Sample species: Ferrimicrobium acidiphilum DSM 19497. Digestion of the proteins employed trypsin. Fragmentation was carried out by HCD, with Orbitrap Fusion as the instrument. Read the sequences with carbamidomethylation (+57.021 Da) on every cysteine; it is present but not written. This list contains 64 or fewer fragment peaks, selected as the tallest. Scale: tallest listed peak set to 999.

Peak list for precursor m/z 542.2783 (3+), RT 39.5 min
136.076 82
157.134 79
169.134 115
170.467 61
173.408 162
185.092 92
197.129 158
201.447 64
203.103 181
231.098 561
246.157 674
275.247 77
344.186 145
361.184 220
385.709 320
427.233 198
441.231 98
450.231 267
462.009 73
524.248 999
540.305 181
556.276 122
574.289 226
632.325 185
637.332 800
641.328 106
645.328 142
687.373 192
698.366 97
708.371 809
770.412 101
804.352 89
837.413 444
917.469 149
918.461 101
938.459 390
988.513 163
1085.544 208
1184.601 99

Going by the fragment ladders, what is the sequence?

The precursor at m/z 542.2783, charge 3+, has a neutral mass of 1623.813 Da.

y series, read from the C-terminus, starting from water plus a proton (19.018):
y2 246.157: +227.139 = perhaps A + R, or L/I + N, or Q + V (order unknown)
y3 361.184: +115.027 = D
y4 524.248: +163.064 = Y
y5 637.332: +113.084 = L/I
y6 708.371: +71.039 = A
y7 837.413: +129.042 = E
y8 938.459: +101.046 = T
y10 1184.601: +246.142 = perhaps F + V (order unknown)
Last y -> MH+ (whole peptide): 440.22 = a gap, not read here

Stepping through the b ions from the N-terminus, beginning from a proton (1.007):
b2 231.098: +230.091 = perhaps E + T, or M + V (order unknown)
b3 344.186: +113.088 = L/I
b4 441.231: +97.045 = P
b5 540.305: +99.074 = V
b6 687.373: +147.068 = F
b8 917.469: +230.096 = perhaps E + T, or M + V (order unknown)
b9 988.513: +71.044 = A

Reading, N- to C-terminus: [230.091 Da]LPVFTEALYD[227.139 Da] (unresolved stretches are given as masses). I and L are not distinguished.

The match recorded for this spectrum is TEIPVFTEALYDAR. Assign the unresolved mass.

The gap of 230.091 is TE, calculated 230.090.
The gap of 227.139 is AR, calculated 227.138.
Peptide mass: 1623.814 Da (calculated).

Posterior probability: 0.99
Peak labels: 136.076 -> Y immonium; 169.134 -> internal-PV-CO; 197.129 -> internal-PV; 203.103 -> a2; 231.098 -> b2; 246.157 -> y2; 344.186 -> b3; 361.184 -> y3; 441.231 -> b4; 524.248 -> y4; 540.305 -> b5; 574.289 -> internal-PVFTE; 632.325 -> y11-H2O++; 637.332 -> y5; 641.328 -> y11++; 645.328 -> internal-PVFTEA; 687.373 -> b6; 708.371 -> y6; 770.412 -> b7-H2O; 837.413 -> y7; 917.469 -> b8; 938.459 -> y8; 988.513 -> b9; 1184.601 -> y10